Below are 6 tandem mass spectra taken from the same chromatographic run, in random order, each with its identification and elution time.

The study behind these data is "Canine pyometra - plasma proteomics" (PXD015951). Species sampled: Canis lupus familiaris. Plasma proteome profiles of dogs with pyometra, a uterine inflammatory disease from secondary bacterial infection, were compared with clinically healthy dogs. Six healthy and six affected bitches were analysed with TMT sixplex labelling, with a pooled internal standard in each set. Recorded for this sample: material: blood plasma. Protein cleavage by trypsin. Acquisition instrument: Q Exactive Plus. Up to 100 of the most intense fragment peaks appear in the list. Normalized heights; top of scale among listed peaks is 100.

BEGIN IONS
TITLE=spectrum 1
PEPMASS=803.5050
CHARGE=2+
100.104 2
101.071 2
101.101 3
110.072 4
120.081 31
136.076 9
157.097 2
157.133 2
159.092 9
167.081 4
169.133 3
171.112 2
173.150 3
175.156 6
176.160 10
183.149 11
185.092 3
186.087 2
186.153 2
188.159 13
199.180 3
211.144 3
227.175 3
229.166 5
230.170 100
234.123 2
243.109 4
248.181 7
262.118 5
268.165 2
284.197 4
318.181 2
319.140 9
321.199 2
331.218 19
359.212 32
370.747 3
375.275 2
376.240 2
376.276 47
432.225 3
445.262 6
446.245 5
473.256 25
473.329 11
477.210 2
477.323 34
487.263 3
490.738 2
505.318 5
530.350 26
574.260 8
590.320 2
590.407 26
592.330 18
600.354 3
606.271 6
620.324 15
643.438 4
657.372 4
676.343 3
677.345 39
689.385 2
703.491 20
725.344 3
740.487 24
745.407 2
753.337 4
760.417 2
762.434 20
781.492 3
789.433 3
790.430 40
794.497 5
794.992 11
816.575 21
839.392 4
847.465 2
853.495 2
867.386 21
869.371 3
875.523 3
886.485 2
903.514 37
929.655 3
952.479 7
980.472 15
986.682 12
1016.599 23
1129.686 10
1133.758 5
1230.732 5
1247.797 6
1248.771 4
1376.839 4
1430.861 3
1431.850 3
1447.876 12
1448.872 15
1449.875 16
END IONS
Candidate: [+229.1629]-ENFGILLLTK[+229.1629]
Estimated confidence: confident
Ions assigned: 120.081 immonium F, 171.112 internal-GI, 199.180 internal-IL-CO, 227.175 internal-IL, 230.170 intact tag, 234.123 internal-NF-CO, 262.118 internal-NF, 284.197 internal-GIL, 318.181 internal-FGI, 319.140 internal-NFG, 331.218 a(1)+, 359.212 b(1)+, 376.276 y(1)+, 432.225 internal-NFGI, 445.262 a(2)+, 473.256 b(2)+, 477.323 y(2)+, 590.407 y(3)+, 592.330 a(3)+, 620.324 b(3)+, 677.345 b(4)+, 703.491 y(4)+, 762.434 a(5)+, 790.430 b(5)+, 794.497 precursor-H2O++, 794.992 precursor-NH3++, 816.575 y(5)+, 875.523 a(6)+, 886.485 b(6)-NH3+, 903.514 b(6)+, 929.655 y(6)+, 986.682 y(7)+, 1016.599 b(7)+, 1129.686 b(8)+, 1133.758 y(8)+, 1230.732 b(9)+, 1247.797 y(9)+
RT (min): 109.5

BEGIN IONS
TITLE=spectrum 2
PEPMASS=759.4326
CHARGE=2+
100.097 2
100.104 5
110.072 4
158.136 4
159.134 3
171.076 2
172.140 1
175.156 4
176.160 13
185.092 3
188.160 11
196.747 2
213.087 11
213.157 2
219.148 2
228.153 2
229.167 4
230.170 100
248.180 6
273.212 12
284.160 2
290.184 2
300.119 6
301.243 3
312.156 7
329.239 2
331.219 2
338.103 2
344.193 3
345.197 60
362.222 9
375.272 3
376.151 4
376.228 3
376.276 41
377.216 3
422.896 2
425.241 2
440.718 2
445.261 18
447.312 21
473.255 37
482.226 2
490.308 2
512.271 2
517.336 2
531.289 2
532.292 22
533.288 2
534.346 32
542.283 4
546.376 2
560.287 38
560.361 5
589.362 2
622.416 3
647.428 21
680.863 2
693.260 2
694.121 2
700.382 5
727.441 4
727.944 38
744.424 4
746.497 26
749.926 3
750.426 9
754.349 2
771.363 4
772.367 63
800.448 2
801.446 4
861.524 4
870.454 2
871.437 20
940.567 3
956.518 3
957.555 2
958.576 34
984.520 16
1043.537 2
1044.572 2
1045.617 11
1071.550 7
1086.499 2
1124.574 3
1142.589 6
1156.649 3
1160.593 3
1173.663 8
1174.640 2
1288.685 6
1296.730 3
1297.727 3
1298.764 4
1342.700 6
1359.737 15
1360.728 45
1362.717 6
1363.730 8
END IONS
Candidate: [+229.1629]-DQSPDVLSAK[+229.1629]
Estimated confidence: confident
Ions assigned: 185.092 internal-SP, 213.087 internal-PD, 230.170 intact tag, 300.119 internal-SPD, 312.156 internal-PDV, 345.197 b(1)+, 376.276 y(1)+, 425.241 internal-PDVL, 445.261 a(2)+, 447.312 y(2)+, 473.255 b(2)+, 512.271 internal-PDVLS, 532.292 a(3)+, 534.346 y(3)+, 542.283 b(3)-H2O+, 560.287 b(3)+, 647.428 y(4)+, 746.497 y(5)+, 750.426 precursor-H2O++, 772.367 b(5)+, 861.524 y(6)+, 871.437 b(6)+, 940.567 y(7)-H2O+, 956.518 a(7)+, 958.576 y(7)+, 984.520 b(7)+, 1045.617 y(8)+, 1071.550 b(8)+, 1124.574 b(9)-H2O+, 1142.589 b(9)+, 1156.649 y(9)-NH3+, 1173.663 y(9)+
RT (min): 72.4

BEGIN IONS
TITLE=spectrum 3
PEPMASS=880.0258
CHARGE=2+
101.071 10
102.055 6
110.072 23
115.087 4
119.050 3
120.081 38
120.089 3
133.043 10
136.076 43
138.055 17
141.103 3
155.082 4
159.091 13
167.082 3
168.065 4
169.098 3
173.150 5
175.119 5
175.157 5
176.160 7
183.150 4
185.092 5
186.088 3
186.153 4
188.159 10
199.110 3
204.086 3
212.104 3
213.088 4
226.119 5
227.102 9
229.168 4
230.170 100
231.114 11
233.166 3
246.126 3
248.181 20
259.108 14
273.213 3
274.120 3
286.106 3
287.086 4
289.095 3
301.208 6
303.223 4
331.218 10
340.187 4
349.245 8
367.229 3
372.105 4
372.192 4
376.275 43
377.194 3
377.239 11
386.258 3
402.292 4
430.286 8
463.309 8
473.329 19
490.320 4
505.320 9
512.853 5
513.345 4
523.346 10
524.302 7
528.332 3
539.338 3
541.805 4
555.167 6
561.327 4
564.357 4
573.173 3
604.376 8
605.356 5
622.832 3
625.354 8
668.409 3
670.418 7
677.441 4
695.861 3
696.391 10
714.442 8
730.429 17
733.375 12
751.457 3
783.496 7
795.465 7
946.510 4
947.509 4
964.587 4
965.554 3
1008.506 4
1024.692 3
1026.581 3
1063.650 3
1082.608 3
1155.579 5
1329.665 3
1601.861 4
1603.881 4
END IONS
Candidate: [+229.1629]-FFTAVSTVLTSK[+229.1629]
Estimated confidence: confident
Ions assigned: 120.081 immonium F, 230.170 intact tag, 349.245 a(1)+, 376.275 y(1)+, 377.239 b(1)+, 463.309 y(2)+, 524.302 b(2)+, 564.357 y(3)+, 625.354 b(3)+, 677.441 y(4)+, 696.391 b(4)+, 795.465 b(5)+, 964.587 y(7)+, 1063.650 y(8)+, 1082.608 b(8)+
RT (min): 111.0

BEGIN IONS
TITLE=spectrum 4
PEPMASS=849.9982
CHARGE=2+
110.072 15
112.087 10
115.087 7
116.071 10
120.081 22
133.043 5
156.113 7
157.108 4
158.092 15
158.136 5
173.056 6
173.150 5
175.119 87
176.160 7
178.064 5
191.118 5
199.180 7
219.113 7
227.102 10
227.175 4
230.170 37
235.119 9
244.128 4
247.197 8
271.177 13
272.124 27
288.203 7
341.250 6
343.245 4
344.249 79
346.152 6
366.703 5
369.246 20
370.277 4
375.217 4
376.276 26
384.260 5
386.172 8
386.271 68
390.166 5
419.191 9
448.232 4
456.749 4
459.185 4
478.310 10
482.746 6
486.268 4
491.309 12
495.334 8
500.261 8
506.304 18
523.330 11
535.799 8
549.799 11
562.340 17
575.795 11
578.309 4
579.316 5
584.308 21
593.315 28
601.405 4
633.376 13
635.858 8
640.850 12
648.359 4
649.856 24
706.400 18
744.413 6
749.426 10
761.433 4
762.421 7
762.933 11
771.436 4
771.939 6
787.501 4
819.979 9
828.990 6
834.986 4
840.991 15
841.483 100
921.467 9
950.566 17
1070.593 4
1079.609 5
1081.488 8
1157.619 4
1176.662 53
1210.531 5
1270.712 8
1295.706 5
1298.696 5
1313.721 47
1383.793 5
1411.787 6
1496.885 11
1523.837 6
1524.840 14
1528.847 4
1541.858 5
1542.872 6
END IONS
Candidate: [+229.1629]-RHPEYSVSLLLR
Estimated confidence: confident
Ions assigned: 110.072 immonium H, 112.087 immonium R-NH3, 157.108 y(1)-H2O+, 158.092 y(1)-NH3+, 175.119 y(1)+, 199.180 internal-LL-CO, 227.102 internal-PE, 227.175 internal-LL, 230.170 intact tag, 235.119 internal-HP, 271.177 y(2)-NH3+, 288.203 y(2)+, 384.260 y(3)-NH3+, 386.271 b(1)+, 390.166 internal-PEY, 495.334 a(2)+, 500.261 b(6)++, 506.304 b(2)-NH3+, 523.330 b(2)+, 549.799 b(7)++, 584.308 b(8)-H2O++, 593.315 b(8)++, 601.405 y(5)+, 640.850 b(9)-H2O++, 648.359 y(11)-H2O++, 649.856 b(9)++, 706.400 b(10)++, 749.426 b(4)+, 762.933 b(11)++, 787.501 y(7)+, 840.991 precursor-H2O++, 841.483 precursor-NH3++, 950.566 y(8)+, 1079.609 y(9)+, 1176.662 y(10)+, 1270.712 a(9)+, 1295.706 y(11)-H2O+, 1298.696 b(9)+, 1313.721 y(11)+, 1383.793 a(10)+, 1411.787 b(10)+
RT (min): 81.9

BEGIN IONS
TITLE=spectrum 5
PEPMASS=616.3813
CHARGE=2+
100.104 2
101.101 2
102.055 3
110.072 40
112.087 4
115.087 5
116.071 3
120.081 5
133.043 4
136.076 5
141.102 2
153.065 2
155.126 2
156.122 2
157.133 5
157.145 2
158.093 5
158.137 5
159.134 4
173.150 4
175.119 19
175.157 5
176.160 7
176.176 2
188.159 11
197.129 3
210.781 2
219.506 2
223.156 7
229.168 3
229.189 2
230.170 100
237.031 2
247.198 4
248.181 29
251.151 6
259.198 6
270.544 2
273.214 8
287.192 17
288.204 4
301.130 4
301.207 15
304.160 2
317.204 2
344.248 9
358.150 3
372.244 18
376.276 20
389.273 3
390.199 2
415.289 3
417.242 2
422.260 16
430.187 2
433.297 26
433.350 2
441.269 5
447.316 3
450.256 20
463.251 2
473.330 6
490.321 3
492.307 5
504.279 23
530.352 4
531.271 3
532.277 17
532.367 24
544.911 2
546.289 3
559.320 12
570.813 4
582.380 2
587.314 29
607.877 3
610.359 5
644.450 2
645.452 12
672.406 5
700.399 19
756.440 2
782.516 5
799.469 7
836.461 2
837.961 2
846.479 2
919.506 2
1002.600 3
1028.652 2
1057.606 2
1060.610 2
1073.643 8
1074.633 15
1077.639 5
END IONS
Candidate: [+229.1629]-GYHLVGK[+229.1629]
Estimated confidence: confident
Ions assigned: 110.072 immonium H, 136.076 immonium Y, 230.170 intact tag, 259.198 a(1)+, 287.192 b(1)+, 376.276 y(1)+, 415.289 y(2)-H2O+, 422.260 a(2)+, 433.297 y(2)+, 450.256 b(2)+, 532.367 y(3)+, 559.320 a(3)+, 587.314 b(3)+, 607.877 precursor-NH3++, 645.452 y(4)+, 672.406 a(4)+, 700.399 b(4)+, 782.516 y(5)+, 799.469 b(5)+
RT (min): 63.9

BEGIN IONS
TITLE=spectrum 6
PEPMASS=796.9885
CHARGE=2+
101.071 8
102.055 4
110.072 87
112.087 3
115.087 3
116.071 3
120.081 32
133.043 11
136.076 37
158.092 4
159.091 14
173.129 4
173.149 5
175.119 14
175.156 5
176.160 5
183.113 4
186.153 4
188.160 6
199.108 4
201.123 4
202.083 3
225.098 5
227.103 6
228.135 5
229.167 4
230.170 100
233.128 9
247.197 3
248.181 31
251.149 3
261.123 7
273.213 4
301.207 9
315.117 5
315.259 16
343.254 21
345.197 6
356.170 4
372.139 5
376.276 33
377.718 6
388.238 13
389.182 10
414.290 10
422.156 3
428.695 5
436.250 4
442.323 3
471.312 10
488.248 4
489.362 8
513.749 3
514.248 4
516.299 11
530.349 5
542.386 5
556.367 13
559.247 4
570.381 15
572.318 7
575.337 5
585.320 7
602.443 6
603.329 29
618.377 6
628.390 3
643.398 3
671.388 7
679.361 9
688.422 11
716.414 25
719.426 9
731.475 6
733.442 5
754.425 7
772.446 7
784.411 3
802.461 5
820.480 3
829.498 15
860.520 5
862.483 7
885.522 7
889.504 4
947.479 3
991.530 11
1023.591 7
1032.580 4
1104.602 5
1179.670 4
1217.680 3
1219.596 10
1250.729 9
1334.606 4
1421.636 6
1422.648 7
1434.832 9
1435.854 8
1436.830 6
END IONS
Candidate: [+229.1629]-IAGVYEELLK[+229.1629]
Estimated confidence: confident
Ions assigned: 102.055 immonium E, 136.076 immonium Y, 228.135 internal-AGV, 230.170 intact tag, 315.259 a(1)+, 343.254 b(1)+, 376.276 y(1)+, 414.290 b(2)+, 422.156 internal-YEE, 471.312 b(3)+, 489.362 y(2)+, 542.386 a(4)+, 570.381 b(4)+, 602.443 y(3)+, 731.475 y(4)+, 733.442 b(5)+, 860.520 y(5)+, 862.483 b(6)+, 991.530 b(7)+, 1023.591 y(6)+, 1104.602 b(8)+, 1179.670 y(8)+, 1217.680 b(9)+, 1250.729 y(9)+
RT (min): 103.1